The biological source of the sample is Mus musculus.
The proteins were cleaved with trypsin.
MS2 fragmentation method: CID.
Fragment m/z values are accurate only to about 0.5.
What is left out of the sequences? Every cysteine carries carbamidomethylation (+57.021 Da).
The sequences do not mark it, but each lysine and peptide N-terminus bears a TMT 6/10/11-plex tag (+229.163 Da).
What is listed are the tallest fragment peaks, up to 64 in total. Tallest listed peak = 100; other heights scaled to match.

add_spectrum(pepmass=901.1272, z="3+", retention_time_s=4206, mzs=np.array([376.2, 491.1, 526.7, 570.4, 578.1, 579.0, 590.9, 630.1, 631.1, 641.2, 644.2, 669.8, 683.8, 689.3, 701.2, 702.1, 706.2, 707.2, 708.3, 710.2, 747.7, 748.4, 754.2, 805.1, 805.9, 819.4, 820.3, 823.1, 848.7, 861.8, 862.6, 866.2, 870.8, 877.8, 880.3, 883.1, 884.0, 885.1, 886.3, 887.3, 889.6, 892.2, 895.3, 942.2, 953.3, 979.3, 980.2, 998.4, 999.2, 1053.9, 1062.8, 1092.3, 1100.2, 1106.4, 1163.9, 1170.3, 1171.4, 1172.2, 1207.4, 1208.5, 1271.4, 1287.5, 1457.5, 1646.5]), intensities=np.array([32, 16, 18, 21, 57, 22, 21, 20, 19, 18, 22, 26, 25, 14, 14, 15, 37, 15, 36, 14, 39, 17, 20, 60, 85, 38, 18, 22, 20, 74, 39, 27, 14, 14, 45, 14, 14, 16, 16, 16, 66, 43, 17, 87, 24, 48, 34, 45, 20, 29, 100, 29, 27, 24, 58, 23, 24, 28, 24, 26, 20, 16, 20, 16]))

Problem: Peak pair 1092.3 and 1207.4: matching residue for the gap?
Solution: The residue mass of aspartate (D) is 115.0, which matches the gap of 115.1.

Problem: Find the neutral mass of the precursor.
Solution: 2700.360 Da, the result of (m/z minus 1.00728) times 3.

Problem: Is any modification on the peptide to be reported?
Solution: The answer is no.

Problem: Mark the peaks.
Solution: 376.2 y1, 491.1 y2, 578.1 y3, 706.2 y4, 819.4 y5, 979.3 y6, 1092.3 y7, 1207.4 y8, 883.1 y12^2, 1172.2 y17^2, 710.2 b4, 526.7 b7^2, 590.9 b8^2, 683.8 b9^2, 747.7 b10^2, 805.9 b11^2, 861.8 b12^2, 942.2 b13^2, 998.4 b14^2, 1062.8 b15^2, 1163.9 b17^2, 1106.4 b16^2 or y16-H2O^2, 895.3 precursor-H2O^3, 579.0 y3 M+1, 707.2 y4 M+1, 820.3 y5 M+1, 980.2 y6 M+1

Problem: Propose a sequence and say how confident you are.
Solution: EITHLNDQWQDLCLQSDK
Est. probability: 0.99
Not ruled out: none close

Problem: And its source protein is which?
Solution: Nesprin-1 (Syne1, Q6ZWR6), residues 4208 to 4225.

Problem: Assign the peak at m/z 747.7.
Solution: The peak at m/z 747.7 is b10^2: the first 10 residues (EITHLNDQWQ), charge 2+.